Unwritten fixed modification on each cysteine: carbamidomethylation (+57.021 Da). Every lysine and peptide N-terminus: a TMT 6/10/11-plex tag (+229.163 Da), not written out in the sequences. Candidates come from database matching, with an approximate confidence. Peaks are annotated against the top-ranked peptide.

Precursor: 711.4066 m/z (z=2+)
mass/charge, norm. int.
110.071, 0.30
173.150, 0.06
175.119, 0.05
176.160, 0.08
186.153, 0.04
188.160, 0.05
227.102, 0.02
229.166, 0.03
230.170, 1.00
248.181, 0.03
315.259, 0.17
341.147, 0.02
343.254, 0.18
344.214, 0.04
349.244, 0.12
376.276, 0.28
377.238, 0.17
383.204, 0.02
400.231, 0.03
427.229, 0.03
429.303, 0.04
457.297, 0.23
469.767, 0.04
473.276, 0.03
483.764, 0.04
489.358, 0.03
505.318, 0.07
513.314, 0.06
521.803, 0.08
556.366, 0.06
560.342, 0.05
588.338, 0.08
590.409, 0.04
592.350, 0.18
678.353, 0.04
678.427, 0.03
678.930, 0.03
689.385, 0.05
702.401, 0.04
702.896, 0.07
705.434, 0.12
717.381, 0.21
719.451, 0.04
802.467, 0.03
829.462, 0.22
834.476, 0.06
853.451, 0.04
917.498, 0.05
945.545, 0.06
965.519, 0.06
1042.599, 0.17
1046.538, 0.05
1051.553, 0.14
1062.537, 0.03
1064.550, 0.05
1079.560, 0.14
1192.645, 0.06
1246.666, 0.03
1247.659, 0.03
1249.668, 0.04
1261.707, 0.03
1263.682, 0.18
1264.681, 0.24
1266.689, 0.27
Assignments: 376.28 -> y1 +K; 505.32 -> y2 +E; 592.35 -> y3 +S; 705.43 -> y4 +L; 834.48 -> y5 +E; 965.52 -> y6 +M; 1079.56 -> y7 +N; 343.25 -> b1 +L; 457.30 -> b2 +N; 588.34 -> b3 +M; 717.38 -> b4 +E; 917.50 -> b6 +LS; 1046.54 -> b7 +E; 344.21 -> y4-18(2+); 1062.54 -> y7-17; 315.26 -> a1; 429.30 -> a2; 560.34 -> a3; 689.39 -> a4; 702.40 -> parent-18(2+); 702.90 -> parent-17(2+); 230.17 -> whole tag
Assignment: LNMELSEK
Estimated probability: 99%
PTMs: only the fixed ones; Chemical formula: C56[13C]8H110N12[15N]2O19S; Precursor mass error: -1.1 ppm; Explained intensity: 50%; Backbone bonds with an ion: 7 of 7; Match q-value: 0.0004; Species: Rattus norvegicus; Precursor neutral mass: 1420.799 Da; Stretches of unproven order: none

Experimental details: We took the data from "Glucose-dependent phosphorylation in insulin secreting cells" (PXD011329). The biological material was derived from Rattus norvegicus. The peptides come from proteins digested with trypsin. For these measurements the instrument was LTQ Orbitrap Elite.